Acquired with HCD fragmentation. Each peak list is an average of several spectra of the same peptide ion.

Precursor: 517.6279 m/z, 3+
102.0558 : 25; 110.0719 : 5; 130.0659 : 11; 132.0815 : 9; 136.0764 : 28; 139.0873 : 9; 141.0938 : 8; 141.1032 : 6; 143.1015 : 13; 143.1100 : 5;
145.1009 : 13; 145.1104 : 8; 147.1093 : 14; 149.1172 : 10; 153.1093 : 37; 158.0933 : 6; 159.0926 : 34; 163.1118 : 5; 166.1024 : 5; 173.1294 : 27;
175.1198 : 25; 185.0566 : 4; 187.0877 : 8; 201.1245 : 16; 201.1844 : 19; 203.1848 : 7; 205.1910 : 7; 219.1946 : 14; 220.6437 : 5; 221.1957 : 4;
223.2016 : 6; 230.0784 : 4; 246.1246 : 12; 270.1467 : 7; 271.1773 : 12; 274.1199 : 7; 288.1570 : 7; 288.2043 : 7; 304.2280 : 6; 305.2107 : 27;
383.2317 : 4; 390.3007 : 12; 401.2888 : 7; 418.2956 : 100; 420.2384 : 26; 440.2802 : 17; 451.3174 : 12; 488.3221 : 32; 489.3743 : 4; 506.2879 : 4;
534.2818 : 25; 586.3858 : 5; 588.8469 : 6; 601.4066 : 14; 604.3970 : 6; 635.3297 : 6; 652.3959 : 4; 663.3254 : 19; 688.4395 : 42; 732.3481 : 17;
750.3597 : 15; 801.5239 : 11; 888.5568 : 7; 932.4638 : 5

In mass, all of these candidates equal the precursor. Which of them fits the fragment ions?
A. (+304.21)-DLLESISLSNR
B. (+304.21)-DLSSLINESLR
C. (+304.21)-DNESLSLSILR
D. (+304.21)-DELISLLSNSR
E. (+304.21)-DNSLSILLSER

C, namely (+304.21)-DNESLSLSILR. In terms of matched b and y ions, the counts are 2 for A, 3 for B, 12 for C, 2 for D and 3 for E.

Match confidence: very high
Interpreted peaks: 102.0558 (Imm-E), 158.0933 (y1-NH3), 175.1198 (y1), 270.1467 (int. SLS-H2O), 271.1773 (y2-NH3), 288.1570 (int. SLS), 288.2043 (y2), 305.2107 (cleaved tag), 401.2888 (y3), 420.2384 (b1), 488.3221 (y4), 506.2879 (a2), 534.2818 (b2), 601.4066 (y5), 635.3297 (a3), 663.3254 (b3), 688.4395 (y6), 732.3481 (b4-H2O), 750.3597 (b4), 801.5239 (y7), 888.5568 (y8), 932.4638 (b6-H2O)